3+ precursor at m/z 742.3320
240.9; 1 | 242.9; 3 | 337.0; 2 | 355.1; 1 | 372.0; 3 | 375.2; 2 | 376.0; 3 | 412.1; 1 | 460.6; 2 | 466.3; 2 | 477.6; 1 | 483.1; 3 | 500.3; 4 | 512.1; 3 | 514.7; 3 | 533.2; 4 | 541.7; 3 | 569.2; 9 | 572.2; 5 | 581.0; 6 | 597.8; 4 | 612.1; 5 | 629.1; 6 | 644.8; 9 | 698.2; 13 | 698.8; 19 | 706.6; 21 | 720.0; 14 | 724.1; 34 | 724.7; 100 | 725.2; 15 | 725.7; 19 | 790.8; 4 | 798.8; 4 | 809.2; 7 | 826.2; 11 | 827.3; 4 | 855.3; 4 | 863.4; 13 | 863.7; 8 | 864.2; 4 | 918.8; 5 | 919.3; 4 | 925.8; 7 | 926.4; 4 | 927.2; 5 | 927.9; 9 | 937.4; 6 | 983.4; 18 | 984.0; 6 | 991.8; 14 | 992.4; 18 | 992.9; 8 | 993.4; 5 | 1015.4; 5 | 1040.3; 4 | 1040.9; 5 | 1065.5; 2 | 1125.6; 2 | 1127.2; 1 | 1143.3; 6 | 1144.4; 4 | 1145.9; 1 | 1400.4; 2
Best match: NQEKEQEEQQQQEGHNNK
Est. probability: 0.99
Modified residues: none
Chemical formula: C87H137N31O38
Theoretical neutral mass: 2223.9741 Da
Precursor error: +0.0 ppm
Matched intensity: 28%
Cleavages seen: 12 of 17
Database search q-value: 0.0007
Organism: Saccharomyces cerevisiae
Peak identities: 512.1 y4, 569.2 y5, 698.2 y6, 826.2 y7, 541.7 y9++, 798.8 y13++, 863.4 y14++, 927.9 y15++, 992.4 y16++, 372.0 b3, 629.1 b5, 1015.4 b8, 1143.3 b9, 572.2 b9++, 925.8 b15++, 1040.3 b17++, 809.2 y7-NH3, 937.4 y8-NH3, 483.1 b4-NH3, 612.1 b5-NH3, 827.3 y7 M+1, 1144.4 b9 M+1

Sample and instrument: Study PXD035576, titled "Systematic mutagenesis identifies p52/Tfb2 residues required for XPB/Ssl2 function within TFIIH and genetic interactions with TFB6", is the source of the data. The sample analysed here came from Saccharomyces cerevisiae. Digestion: trypsin. Instrument = Orbitrap Eclipse. The fragment scans are low resolution (about ±0.5 m/z).